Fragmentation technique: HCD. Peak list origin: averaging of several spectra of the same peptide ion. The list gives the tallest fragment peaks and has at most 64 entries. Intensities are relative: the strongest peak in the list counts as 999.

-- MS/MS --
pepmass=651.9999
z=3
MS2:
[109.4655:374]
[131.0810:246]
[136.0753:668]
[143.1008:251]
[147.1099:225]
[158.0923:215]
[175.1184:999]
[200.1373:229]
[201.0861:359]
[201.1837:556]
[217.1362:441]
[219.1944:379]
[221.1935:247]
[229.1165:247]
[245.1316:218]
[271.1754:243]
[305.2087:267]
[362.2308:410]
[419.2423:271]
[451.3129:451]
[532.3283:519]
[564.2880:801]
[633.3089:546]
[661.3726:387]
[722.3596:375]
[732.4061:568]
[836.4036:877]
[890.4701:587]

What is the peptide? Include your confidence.
1. [iTRAQ8plex]-GSDSANLDSAAEIMIR | secure, 99%

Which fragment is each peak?
158.0923 = y(1)-NH3; 175.1184 = y(1); 201.0861 = internal AE; 217.1362 = internal IM-CO; 229.1165 = internal LD; 245.1316 = internal IM; 271.1754 = y(2)-NH3; 305.2087 = tag ion; 362.2308 = b(1); 419.2423 = y(3); 532.3283 = y(4); 564.2880 = b(3); 633.3089 = b(4)-H2O; 661.3726 = y(5); 722.3596 = b(5); 732.4061 = y(6); 836.4036 = b(6); 890.4701 = y(8)

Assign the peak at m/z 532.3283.
The signal at m/z 532.3283 corresponds to y(4), namely the last 4 residues (IMIR), charge 1+.

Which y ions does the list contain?
y1, y3, y4, y5, y6 and y8.